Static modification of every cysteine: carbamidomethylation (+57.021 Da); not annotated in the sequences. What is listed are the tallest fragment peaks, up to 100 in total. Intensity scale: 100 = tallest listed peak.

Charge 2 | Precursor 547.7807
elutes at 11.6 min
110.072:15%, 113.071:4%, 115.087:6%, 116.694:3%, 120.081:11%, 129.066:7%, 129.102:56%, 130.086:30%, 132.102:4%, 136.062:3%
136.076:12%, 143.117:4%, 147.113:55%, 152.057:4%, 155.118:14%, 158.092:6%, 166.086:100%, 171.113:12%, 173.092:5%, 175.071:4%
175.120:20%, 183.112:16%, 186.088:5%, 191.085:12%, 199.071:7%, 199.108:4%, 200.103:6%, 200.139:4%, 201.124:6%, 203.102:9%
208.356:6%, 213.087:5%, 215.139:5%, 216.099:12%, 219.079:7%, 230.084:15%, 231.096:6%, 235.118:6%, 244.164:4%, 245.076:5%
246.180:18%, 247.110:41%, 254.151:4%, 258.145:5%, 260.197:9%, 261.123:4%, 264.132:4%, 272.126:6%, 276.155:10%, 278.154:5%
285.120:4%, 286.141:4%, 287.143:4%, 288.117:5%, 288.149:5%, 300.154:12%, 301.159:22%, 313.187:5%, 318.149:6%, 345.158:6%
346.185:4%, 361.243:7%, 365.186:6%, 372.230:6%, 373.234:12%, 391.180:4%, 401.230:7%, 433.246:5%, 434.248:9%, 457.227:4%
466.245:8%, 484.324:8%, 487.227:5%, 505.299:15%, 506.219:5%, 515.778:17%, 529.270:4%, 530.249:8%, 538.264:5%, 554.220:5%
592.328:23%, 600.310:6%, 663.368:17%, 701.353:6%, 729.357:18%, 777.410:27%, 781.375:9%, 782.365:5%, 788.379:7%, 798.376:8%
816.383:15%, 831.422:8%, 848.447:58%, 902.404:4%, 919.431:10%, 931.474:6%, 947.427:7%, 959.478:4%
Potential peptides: {"VM(+15.99)ANASGSTLK": 0.99}
Monoisotopic mass: 1093.5438 Da
Mass error: +2.8 ppm
Cleavages seen: 8 of 10
Residues the ladder does not order: V1-M2, G7-S8
Identified fragments: 147.113 -> y1; 260.197 -> y2; 361.243 -> y3; 505.299 -> y5; 592.328 -> y6; 663.368 -> y7; 777.410 -> y8; 848.447 -> y9; 247.110 -> b2; 318.149 -> b3; 129.102 -> y1-H2O; 130.086 -> y1-NH3; 831.422 -> y9-NH3; 183.112 -> b2-CH4SO; 254.151 -> b3-CH4SO; 515.778 -> parent-CH4SO²⁺; 216.099 -> int(ASG)

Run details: Digestion enzyme: trypsin. Instrument = Q Exactive; fragmentation = HCD.